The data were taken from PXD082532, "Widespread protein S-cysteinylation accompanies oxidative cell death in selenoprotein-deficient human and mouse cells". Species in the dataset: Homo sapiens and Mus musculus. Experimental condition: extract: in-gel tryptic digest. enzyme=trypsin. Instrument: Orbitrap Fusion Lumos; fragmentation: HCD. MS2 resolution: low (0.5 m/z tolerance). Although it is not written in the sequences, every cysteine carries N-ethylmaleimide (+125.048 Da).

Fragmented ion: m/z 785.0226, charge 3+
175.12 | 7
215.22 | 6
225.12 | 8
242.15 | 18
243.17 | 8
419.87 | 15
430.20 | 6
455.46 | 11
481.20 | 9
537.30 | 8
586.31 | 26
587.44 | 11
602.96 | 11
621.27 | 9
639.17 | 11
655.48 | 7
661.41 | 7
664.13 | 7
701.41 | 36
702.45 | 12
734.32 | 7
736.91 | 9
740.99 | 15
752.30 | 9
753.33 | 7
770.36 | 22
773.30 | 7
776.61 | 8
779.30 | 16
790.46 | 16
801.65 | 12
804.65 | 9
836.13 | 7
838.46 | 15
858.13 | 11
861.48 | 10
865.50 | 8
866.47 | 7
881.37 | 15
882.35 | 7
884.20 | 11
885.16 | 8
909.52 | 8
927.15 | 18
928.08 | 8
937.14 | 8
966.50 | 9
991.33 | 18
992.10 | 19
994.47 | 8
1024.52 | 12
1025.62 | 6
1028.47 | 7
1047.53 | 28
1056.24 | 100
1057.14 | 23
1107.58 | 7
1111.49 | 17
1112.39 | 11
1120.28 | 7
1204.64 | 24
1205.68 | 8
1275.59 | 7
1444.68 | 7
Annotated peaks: 175.12 y1, 419.87 y8²⁺, 430.20 y4, 455.46 y9²⁺, 481.20 b3, 586.31 y6, 587.44 y6+i, 621.27 b5-H2O, 639.17 b5, 701.41 y7, 702.45 y7+i, 734.32 b6-H2O, 736.91 y14²⁺, 752.30 b6, 779.30 precursor-H2O³⁺, 801.65 y15²⁺, 838.46 y8, 858.13 y16²⁺, 881.37 b7, 882.35 b7+i, 884.20 b15²⁺, 909.52 y9, 937.14 y18²⁺, 994.47 y19²⁺, 1024.52 y10, 1025.62 y10+i, 1028.47 b8, 1111.49 b9-H2O, 1112.39 b9-H2O+i, 1444.68 b12
Peptide candidates:
- CHDGTIEFTSIDAHN(+0.98)GVAPSR, 98%
Modified residues: deamidation on N15 | Elemental formula: C99H149N29O36S | Calculated monoisotopic mass: 2352.0441 Da | Mass error: +0.8 ppm | Bonds covered: 13 of 20 | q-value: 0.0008 | Protein match: Serine/threonine-protein kinase VRK1 (VRK1, Q99986) | Location: 220-240 | Taxon: Homo sapiens | Neutral mass: 2352.046 Da | Residues whose order the peaks leave open: C1-H2, G4-T5, T9-I11, G16-V17, A18-S20